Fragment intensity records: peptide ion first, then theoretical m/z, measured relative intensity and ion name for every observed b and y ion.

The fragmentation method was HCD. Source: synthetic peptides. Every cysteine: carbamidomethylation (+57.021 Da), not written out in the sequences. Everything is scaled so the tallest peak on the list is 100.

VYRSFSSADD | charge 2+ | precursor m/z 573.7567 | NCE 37
134.045  82 <y1>;
249.072  100 <y2>;
320.109  8 <y3>;
419.240  20 <b3>;
506.272  14 <b4>;
653.341  25 <b5>;
740.373  29 <b6>;
827.405  45 <b7>;
884.374  9 <y8>;
898.442  29 <b8>;
1013.469  30 <b9>;
1047.438  11 <y9>

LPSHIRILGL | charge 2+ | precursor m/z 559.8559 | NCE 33
132.102  6 <y1>;
189.123  7 <y2>;
211.144  9 <b2>;
298.176  3 <b3>;
302.207  3 <y3>;
352.714  12 <b6^2>;
409.256  19 <b7^2>;
411.271  39 <y7^2>;
435.235  5 <b4>;
454.787  21 <y8^2>;
465.798  8 <b8^2>;
494.309  13 <b9^2>;
503.314  100 <y9^2>;
571.393  17 <y5>;
684.477  31 <y6>;
704.420  7 <b6>;
817.504  5 <b7>;
821.536  21 <y7>;
908.568  58 <y8>;
930.588  1 <b8>;
987.610  2 <b9>;
1005.620  22 <y9>

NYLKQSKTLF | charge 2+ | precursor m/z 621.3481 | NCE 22
166.086  9 <y1>;
278.114  46 <b2>;
279.170  21 <y2>;
380.218  8 <y3>;
391.198  32 <b3>;
482.267  13 <b8^2>;
482.795  18 <y8^2>;
508.313  5 <y4>;
538.809  100 <b9^2>;
564.327  15 <y9^2>;
595.345  12 <y5>;
647.351  10 <b5>;
723.404  17 <y6>;
734.383  8 <b6>;
851.499  36 <y7>;
862.478  23 <b7>;
963.526  14 <b8>;
964.583  35 <y8>;
1076.610  4 <b9>

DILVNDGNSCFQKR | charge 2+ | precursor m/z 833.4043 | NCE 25
175.119  14 <y1>;
229.118  58 <b2>;
303.214  6 <y2>;
342.202  89 <b3>;
431.272  6 <y3>;
441.271  20 <b4>;
498.738  7 <y8^2>;
578.341  6 <y4>;
613.273  33 <y10^2>;
662.807  53 <y11^2>;
670.341  7 <b6>;
719.349  80 <y12^2>;
738.372  6 <y5>;
775.891  18 <y13^2>;
825.404  29 <y6>;
939.447  7 <y7>;
996.468  45 <y8>;
1111.495  30 <y9>;
1225.538  100 <y10>;
1324.606  33 <y11>;
1437.690  7 <y12>